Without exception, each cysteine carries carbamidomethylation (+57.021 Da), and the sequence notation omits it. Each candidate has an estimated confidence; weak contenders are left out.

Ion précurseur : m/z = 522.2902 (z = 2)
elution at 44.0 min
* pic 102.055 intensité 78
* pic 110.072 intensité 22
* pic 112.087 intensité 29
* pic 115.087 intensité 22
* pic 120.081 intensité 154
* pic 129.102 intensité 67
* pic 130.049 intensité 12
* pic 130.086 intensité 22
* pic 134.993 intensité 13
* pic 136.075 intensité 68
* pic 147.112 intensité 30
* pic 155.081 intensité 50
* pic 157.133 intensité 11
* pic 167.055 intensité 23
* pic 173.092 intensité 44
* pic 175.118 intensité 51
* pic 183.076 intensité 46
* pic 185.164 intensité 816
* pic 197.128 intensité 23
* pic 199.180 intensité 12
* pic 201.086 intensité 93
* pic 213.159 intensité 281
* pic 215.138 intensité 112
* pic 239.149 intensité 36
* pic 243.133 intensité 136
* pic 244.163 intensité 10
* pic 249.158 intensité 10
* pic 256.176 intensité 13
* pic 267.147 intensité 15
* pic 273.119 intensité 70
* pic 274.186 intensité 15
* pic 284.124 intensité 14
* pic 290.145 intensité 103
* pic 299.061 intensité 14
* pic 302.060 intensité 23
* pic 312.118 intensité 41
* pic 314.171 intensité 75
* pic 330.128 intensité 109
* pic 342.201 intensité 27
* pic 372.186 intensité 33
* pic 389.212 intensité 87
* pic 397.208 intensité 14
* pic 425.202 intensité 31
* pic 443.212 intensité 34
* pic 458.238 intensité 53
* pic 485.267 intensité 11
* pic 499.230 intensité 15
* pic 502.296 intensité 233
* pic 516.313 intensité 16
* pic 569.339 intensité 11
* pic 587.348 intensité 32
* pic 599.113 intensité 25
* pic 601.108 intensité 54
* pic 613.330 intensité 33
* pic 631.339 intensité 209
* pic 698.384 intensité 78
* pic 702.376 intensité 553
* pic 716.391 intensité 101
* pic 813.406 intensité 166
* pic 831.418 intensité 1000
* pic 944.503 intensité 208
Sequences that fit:
1) VLEAELVRD (confident)
Precursor mass error: -0.0 ppm; Intensity explained: 80%; Cleavages seen: 7 of 8; Source protein: Motility protein A (HMPREF9195_01565, A0AA87NL93)
Peaks accounted for: 290.145 y(2); 389.212 y(3); 502.296 y(4); 631.339 y(5); 702.376 y(6); 831.418 y(7); 944.503 y(8); 213.159 b(2); 342.201 b(3); 273.119 y(2)-NH3; 372.186 y(3)-NH3; 485.267 y(4)-NH3; 613.330 y(5)-H2O; 813.406 y(7)-H2O; 185.164 a(2); 173.092 EA-CO internal; 183.076 EA-H2O internal; 201.086 EA internal; 215.138 LE-CO internal; 243.133 LE internal; 256.176 VR internal; 312.118 EAE-H2O internal; 314.171 LEA internal; 330.128 EAE internal; 443.212 LEAE internal; 102.055 imm(E); 112.087 imm(R-NH3)

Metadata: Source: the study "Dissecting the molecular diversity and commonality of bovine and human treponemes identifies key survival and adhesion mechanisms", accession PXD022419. Sample conditions: material: cell pellet. enzyme=trypsin. Note that the instrument was Q Exactive.